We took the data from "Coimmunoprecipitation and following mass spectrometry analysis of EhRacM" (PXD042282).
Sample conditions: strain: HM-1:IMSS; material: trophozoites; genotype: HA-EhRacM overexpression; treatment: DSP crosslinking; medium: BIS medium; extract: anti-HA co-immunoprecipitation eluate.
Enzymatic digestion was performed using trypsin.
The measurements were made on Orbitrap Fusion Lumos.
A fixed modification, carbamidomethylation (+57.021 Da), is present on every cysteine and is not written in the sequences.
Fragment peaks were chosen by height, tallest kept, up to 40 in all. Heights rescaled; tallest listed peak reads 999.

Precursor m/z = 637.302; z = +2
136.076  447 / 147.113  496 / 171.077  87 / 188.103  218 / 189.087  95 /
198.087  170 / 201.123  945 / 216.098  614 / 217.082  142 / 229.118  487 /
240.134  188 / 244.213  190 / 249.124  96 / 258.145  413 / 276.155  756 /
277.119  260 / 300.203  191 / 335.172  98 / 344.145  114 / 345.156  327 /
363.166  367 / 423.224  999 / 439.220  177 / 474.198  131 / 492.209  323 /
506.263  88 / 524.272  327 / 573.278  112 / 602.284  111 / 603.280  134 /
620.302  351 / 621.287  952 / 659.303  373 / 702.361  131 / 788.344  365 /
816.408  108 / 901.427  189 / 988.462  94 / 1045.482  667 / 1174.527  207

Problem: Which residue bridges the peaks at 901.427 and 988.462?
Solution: The peaks are 87.035 apart, matching serine (S) with residue mass 87.032.

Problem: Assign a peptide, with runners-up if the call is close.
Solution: VEGSIEGYYEK - high

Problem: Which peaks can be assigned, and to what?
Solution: 136.076 (immonium Y); 147.113 (y1); 201.123 (a2); 229.118 (b2); 258.145 (a3); 276.155 (y2); 439.220 (y3); 602.284 (y4); 659.303 (y5); 788.344 (y6); 901.427 (y7); 988.462 (y8); 1045.482 (y9); 1174.527 (y10)

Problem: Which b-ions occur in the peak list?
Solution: b2.

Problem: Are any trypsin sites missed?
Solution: None were missed.

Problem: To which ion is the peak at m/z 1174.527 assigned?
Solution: mz=1174.527; ion=y10; description=the last 10 residues (EGSIEGYYEK), charge 1+

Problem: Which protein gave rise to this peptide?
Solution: Heat shock protein 70, putative (EHI_198320, C4MA95), residues 258 to 268.